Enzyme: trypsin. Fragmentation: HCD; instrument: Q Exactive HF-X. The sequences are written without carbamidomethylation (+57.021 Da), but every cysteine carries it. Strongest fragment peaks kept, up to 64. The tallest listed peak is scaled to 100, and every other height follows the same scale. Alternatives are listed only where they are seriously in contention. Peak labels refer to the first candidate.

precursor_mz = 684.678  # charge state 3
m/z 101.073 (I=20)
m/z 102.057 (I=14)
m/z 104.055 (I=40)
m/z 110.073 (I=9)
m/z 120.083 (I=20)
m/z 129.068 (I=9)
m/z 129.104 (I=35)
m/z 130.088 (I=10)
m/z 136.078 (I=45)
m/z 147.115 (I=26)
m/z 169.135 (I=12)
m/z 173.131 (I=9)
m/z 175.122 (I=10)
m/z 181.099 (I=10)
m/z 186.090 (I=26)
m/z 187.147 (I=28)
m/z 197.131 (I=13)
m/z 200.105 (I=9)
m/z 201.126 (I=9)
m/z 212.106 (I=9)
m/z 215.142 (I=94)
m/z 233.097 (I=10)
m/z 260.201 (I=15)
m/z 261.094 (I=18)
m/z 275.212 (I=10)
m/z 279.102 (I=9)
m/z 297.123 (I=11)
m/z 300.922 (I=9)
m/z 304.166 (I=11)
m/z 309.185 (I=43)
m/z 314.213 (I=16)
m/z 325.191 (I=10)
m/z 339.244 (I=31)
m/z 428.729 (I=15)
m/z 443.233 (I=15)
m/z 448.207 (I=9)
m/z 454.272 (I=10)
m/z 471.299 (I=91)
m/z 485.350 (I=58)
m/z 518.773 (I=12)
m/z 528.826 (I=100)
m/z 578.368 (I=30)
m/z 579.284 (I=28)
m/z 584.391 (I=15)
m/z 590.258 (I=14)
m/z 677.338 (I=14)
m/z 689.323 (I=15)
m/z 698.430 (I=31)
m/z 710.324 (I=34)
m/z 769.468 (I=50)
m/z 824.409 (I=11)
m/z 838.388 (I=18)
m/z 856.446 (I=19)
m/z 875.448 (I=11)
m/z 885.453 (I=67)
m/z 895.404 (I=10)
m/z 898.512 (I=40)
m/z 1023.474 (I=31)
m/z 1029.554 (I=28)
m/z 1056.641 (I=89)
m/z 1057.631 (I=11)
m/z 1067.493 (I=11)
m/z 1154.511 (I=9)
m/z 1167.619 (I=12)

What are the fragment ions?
[(147.12, "y1 +K"), (260.20, "y2 +L"), (471.30, "y4 +PN"), (584.39, "y5 +L"), (698.43, "y6 +N"), (769.47, "y7 +A"), (898.51, "y8 +E"), (1029.55, "y9 +M"), (579.28, "b5"), (710.32, "b6 +M"), (838.39, "b7 +Q"), (895.40, "b8 +G"), (448.21, "b8++"), (1023.47, "b9 +Q"), (1154.51, "b10 +M"), (129.10, "y1-H2O"), (130.09, "y1-NH3"), (454.27, "y4-NH3"), (325.19, "int. NLP"), (101.07, "imm. Q"), (102.06, "imm. E"), (104.06, "imm. M"), (120.08, "imm. F")]

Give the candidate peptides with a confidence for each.
KSSEFMQGQMEANLPNLK (99%)

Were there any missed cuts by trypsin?
1, on the C-terminal side of K1.